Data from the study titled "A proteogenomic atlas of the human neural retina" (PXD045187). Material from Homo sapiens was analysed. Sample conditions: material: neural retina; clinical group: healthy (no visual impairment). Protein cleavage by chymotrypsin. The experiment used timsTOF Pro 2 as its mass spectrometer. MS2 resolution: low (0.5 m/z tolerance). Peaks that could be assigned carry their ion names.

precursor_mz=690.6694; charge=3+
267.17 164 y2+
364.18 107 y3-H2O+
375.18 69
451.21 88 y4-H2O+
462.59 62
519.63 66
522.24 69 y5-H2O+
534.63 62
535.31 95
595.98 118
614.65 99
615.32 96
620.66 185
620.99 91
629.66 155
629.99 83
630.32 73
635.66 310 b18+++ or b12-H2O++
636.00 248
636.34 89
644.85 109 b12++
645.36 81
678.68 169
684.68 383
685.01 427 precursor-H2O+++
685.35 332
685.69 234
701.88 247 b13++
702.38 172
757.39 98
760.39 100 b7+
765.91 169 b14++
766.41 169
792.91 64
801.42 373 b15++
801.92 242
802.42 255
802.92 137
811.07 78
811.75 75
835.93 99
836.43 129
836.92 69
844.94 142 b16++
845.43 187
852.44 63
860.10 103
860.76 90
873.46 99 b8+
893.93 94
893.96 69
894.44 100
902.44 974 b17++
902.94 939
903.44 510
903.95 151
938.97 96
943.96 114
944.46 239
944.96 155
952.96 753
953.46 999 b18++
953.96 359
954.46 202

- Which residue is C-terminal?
  F, that is, phenylalanine.

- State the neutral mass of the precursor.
  2068.986 Da, found by subtracting 1.00728 from the m/z and multiplying the difference by 3.

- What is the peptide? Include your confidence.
  AKTTQETIDKTANQASDTF (99%)